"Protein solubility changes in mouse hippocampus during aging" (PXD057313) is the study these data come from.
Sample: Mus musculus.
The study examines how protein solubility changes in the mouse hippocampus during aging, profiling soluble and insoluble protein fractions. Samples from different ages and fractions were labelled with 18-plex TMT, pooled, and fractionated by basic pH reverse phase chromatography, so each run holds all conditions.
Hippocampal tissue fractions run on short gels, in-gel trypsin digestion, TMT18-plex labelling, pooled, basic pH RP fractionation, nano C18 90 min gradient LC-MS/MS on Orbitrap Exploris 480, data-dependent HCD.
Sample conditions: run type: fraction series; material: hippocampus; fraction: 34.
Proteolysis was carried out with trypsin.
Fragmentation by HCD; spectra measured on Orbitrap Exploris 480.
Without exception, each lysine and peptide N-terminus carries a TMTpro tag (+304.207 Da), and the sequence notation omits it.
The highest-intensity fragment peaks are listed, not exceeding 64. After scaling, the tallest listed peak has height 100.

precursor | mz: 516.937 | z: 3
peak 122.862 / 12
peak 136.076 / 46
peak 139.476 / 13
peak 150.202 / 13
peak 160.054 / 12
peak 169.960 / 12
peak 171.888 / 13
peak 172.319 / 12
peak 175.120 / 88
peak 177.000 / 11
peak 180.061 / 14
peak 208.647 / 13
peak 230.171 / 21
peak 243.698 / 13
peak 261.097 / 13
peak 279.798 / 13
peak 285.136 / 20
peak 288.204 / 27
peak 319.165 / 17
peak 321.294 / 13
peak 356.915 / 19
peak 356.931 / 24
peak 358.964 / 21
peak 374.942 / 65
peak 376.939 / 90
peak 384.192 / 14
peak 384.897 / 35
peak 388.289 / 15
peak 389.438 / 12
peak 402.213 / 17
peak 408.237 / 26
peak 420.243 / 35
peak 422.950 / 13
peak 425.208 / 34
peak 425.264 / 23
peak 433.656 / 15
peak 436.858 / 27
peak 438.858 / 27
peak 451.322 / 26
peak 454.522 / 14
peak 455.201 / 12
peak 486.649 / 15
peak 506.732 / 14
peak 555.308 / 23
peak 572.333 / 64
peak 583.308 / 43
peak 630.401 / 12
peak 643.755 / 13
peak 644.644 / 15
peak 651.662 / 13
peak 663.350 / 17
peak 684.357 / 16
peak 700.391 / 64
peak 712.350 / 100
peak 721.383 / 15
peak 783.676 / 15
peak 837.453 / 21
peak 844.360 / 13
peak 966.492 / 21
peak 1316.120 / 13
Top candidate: DYEHQFHLR
Reliability: 99%
Other contenders: n/a
Calculated mass: 1547.7806 Da
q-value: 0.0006
Protein: Rab GTPase-binding effector protein 1 (Rabep1, O35551)
Species: Mus musculus
Stretches of unproven order: none
Annotation:
y1	175.120
y2	288.204
y3	425.264
y4	572.333
y5	700.391
y6	837.453
y7	966.492
b1	420.243
b2	583.308
b3	712.350
b4^2	425.208
y3-NH3	408.237
a2	555.308
a3	684.357
FH internal	285.136
imm. Y	136.076